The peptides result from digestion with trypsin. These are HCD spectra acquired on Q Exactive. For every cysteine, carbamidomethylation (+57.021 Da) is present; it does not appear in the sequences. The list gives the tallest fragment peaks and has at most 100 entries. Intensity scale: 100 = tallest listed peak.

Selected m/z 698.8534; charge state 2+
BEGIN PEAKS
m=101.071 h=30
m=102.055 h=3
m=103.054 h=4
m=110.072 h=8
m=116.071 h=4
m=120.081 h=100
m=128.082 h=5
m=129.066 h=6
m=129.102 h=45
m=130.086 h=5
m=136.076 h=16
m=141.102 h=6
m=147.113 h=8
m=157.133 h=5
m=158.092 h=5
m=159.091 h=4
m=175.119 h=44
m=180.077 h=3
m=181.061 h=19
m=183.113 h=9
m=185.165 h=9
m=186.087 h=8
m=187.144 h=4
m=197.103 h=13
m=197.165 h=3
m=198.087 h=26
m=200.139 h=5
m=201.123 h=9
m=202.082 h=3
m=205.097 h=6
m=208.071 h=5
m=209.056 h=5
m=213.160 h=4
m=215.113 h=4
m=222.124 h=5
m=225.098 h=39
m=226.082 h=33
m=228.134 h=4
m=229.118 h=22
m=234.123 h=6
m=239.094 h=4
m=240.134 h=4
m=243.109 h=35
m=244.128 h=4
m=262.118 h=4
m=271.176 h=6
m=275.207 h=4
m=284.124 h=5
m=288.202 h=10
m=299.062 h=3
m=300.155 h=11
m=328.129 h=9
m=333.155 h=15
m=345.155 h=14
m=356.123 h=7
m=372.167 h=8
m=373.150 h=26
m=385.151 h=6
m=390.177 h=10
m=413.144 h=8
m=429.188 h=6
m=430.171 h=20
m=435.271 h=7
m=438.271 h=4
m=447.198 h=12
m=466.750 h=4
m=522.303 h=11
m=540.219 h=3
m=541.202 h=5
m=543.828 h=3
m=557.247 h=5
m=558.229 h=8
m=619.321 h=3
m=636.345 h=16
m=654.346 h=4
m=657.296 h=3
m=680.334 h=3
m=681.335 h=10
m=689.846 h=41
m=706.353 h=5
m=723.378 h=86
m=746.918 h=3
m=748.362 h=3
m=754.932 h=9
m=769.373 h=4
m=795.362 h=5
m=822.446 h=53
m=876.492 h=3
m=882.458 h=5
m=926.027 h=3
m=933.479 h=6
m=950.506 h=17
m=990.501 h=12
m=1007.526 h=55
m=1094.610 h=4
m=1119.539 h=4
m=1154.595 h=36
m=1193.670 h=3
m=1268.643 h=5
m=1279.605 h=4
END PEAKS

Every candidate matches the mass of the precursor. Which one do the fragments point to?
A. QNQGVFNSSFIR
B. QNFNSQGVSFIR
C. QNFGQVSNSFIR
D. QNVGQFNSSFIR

Choice C (QNFGQVSNSFIR). Matched b and y ions by option: 8 for A, 9 for B, 14 for C and 8 for D.

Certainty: 99%
Fragment annotation: 120.08 (immonium F), 723.38 (y6), 1007.53 (y9), 822.45 (y7), 175.12 (y1), 689.85 (p-H2O(2+)), 225.10 (b2-H2O), 1154.60 (y10), 243.11 (b2), 226.08 (b2-NH3), 101.07 (a1), 373.15 (b3-NH3), 430.17 (b4-NH3), 950.51 (y8), 636.35 (y5), 333.16 (internal FGQ), 447.20 (b4), 990.50 (y9-NH3), 522.30 (y4), 288.20 (y2), 390.18 (b3), 186.09 (internal GQ), 372.17 (b3-H2O), 558.23 (b5-NH3), 435.27 (y3), 271.18 (y2-NH3), 205.10 (internal FG), 933.48 (y8-NH3), 429.19 (b4-H2O), 234.12 (internal NF-CO), 1268.64 (y11), 706.35 (y6-NH3), 200.14 (internal QV-CO), 557.25 (b5-H2O), 158.09 (y1-NH3), 215.11 (a2), 466.75 (y8-H2O(2+)), 228.13 (internal QV), 262.12 (internal NF), 202.08 (internal SN), 657.30 (b6-NH3), 619.32 (y5-NH3)
Likely interfering peptide: IDALNENKVLVLDTDYKK, 3+, precursor 697.72. Ions: 147.11 (y1), 229.12 (b2), 275.21 (y2), 300.16 (b3), 438.27 (y3), 654.35 (y5), 769.37 (y6), 882.46 (y7), 1094.61 (y9), 1193.67 (y10)